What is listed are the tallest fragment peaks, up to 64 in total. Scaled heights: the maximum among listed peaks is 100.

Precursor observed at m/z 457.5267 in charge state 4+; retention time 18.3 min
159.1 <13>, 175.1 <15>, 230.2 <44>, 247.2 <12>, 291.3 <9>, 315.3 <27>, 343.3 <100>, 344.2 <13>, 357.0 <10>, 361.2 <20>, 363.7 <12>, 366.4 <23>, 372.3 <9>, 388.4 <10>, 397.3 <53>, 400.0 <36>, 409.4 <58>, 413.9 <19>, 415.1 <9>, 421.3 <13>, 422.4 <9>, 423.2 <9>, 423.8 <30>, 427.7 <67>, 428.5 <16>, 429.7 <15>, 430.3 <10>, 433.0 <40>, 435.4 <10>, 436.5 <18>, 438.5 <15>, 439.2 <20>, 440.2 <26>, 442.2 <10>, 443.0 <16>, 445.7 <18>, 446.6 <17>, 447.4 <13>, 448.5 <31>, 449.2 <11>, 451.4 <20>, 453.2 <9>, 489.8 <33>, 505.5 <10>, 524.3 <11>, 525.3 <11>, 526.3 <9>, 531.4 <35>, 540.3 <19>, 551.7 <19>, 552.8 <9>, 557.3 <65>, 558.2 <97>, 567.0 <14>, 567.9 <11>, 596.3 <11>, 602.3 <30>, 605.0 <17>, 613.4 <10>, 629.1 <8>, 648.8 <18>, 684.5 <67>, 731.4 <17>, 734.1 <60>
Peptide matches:
1. (tmt)-RK(tmt)QPQEAAVWR 0.99
Modifications: a TMT 6/10/11-plex tag on the N-terminus and a TMT 6/10/11-plex tag on K2
Formula: C76[13C]8H137N23[15N]2O20
Calculated mass: 1826.0681 Da
Error: +5.3 ppm
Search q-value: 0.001
From protein: Prenylcysteine oxidase 1-like (Pcyox1l, Q8C7K6)
Location: 386-396
Organism: Mus musculus
Precursor neutral mass: 1826.078 Da
Stretches of unproven order: R1-Q3
Fragment ions: imm. W 159.1, y1 175.1, y2-H2O 343.3, y2 361.2, b6+++ 409.4, y7++ 430.3, b7+++ 433.0, b3++ 436.5, precursor-H2O++++ 453.2, b9+++ 489.8, y4 531.4, y5 602.3, b6++ 613.4, b8++ 684.5, y6 731.4, b9++ 734.1

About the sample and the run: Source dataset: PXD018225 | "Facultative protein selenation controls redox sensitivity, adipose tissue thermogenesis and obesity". Taxon: Mus musculus. Proteins were subjected to digestion with trypsin. Spectra were recorded on LTQ Orbitrap Velos using CID fragmentation. Fragment masses are of low resolution, good to about 0.5 m/z.